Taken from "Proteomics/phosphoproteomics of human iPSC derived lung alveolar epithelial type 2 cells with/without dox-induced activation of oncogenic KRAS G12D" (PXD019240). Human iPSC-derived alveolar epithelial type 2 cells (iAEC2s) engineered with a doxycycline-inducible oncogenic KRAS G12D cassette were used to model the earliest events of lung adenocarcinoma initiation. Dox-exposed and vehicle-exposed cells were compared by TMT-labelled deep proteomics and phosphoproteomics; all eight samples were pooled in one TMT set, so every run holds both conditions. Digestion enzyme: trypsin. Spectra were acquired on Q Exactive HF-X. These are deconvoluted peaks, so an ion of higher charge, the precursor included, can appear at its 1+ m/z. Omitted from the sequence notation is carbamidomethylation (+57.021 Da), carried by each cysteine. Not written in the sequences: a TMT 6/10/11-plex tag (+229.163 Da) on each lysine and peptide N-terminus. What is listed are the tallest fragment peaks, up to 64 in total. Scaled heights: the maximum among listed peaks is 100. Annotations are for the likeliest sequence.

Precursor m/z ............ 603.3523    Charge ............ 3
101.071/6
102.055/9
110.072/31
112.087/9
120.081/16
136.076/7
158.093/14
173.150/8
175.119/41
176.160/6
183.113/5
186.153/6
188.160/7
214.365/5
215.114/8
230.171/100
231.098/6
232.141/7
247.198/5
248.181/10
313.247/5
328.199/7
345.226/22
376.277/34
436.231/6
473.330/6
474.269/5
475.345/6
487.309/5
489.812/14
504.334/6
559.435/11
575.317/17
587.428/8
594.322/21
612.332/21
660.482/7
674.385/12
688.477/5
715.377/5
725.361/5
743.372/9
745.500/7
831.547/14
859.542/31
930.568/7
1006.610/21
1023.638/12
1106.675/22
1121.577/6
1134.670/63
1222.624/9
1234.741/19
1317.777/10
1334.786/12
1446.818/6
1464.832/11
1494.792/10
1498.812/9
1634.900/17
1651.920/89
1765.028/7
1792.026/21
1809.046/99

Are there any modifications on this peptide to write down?
No, none to report.

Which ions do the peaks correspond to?
175.119 = y1 +R, 232.141 = y2 +G, 345.226 = y3 +L, 474.269 = y4 +E, 575.317 = y5 +T, 674.385 = y6 +V, 587.428 = b1 +K, 688.477 = b2 +T, 745.500 = b3 +G, 859.542 = b4 +N, 1006.610 = b5 +F, 1134.670 = b6 +Q, 1334.786 = b8 +VT, 158.093 = y1-NH3, 215.114 = y2-NH3, 328.199 = y3-NH3, 559.435 = a1, 660.482 = a2, 831.547 = a4, 1106.675 = a6, 101.071 = immonium Q, 102.055 = immonium E, 112.087 = immonium R-NH3, 120.081 = immonium F, 230.171 = cleaved tag

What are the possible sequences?
  KTGNFQVTELGR - near certain

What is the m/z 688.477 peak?
At m/z 688.477: b2, corresponding to the first 2 residues (KT), charge 1+.

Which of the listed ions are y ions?
y1, y2, y3, y4, y5 and y6.

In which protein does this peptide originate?
U5 small nuclear ribonucleoprotein 200 kDa helicase (SNRNP200, O75643), residues 975 to 986.

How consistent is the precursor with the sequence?
The theoretical m/z is 603.3525, which gives an error of -0.4 ppm.